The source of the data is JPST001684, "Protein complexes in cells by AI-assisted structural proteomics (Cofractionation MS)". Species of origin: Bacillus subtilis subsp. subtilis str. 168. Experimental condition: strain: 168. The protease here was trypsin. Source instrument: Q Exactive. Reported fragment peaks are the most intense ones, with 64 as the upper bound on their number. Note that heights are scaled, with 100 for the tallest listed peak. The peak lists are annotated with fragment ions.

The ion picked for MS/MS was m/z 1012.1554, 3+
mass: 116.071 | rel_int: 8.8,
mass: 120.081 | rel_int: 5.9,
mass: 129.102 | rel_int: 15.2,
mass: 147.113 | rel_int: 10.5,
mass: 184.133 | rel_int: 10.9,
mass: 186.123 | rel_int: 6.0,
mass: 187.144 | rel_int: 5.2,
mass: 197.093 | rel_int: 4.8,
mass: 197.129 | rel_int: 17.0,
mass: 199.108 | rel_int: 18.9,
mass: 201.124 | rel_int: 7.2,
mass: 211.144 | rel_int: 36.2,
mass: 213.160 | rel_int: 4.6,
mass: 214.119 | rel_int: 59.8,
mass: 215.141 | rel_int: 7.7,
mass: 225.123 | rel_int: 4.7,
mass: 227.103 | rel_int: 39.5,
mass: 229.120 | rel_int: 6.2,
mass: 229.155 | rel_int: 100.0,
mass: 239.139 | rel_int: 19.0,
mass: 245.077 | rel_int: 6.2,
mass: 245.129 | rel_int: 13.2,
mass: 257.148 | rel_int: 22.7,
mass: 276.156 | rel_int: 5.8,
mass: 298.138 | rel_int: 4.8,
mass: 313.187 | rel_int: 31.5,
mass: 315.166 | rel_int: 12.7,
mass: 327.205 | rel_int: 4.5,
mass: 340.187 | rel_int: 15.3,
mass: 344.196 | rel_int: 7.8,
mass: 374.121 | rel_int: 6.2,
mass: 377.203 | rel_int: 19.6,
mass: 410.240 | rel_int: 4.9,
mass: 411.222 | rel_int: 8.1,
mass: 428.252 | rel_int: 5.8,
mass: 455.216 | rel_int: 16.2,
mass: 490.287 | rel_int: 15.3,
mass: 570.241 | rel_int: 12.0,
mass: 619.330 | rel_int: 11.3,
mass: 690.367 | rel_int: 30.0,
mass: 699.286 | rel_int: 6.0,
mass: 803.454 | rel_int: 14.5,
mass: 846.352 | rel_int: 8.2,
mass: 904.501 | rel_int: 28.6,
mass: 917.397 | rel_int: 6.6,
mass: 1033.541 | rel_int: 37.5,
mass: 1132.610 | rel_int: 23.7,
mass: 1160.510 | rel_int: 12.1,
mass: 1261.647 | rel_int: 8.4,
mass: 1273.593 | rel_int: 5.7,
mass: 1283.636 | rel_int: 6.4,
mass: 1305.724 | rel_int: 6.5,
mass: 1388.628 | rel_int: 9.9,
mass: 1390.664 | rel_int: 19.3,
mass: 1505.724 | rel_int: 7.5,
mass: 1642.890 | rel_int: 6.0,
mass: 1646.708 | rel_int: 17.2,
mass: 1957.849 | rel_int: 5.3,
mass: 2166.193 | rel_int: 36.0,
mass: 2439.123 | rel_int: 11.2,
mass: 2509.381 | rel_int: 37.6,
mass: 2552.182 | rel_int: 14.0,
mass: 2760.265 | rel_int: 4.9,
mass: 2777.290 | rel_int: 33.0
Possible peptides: not identified
Neutral mass: 3033.444 Da